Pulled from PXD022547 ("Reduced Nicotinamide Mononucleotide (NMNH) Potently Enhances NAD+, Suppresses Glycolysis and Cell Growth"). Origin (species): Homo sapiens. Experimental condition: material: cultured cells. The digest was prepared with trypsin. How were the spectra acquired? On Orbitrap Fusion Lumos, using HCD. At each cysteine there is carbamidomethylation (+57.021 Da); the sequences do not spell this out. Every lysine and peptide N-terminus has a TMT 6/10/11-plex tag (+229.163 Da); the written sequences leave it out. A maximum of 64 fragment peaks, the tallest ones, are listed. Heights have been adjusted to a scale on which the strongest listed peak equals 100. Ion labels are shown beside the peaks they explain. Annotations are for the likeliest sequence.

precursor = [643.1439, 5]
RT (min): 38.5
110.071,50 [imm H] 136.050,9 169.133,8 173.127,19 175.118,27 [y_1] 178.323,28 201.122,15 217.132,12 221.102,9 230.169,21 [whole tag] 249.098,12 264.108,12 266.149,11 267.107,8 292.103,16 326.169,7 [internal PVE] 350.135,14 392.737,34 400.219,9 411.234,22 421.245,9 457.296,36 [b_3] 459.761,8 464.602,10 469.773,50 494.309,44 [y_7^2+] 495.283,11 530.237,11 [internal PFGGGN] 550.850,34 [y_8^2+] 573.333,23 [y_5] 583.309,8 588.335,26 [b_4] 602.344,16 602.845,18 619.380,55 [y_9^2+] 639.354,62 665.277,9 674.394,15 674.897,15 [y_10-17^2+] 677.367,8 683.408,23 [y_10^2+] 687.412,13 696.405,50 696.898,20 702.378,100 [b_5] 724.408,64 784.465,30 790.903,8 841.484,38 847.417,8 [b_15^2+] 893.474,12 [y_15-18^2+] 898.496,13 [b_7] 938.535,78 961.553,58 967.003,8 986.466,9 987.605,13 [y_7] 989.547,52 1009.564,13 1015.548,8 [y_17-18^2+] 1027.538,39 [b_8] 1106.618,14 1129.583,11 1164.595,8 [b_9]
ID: GVAMNPVEHPFGGGNH[+15.9949]QHIGKPSTIR
Certainty: 85%
Lower-ranked matches: GVAMNPVEHP[+15.9949]FGGGNHQHIGKPSTIR [10%]
Modifications: oxidation on H16
Formula: C135[13C]8H225N41[15N]2O39S
Explained intensity: 38%
Cleavages seen: 13 of 25
Taxon: Homo sapiens
Precursor neutral mass: 3210.683 Da
Residues the ladder does not order: G1-A3, P6-V7, P10-N15, G20-K21, P22-I25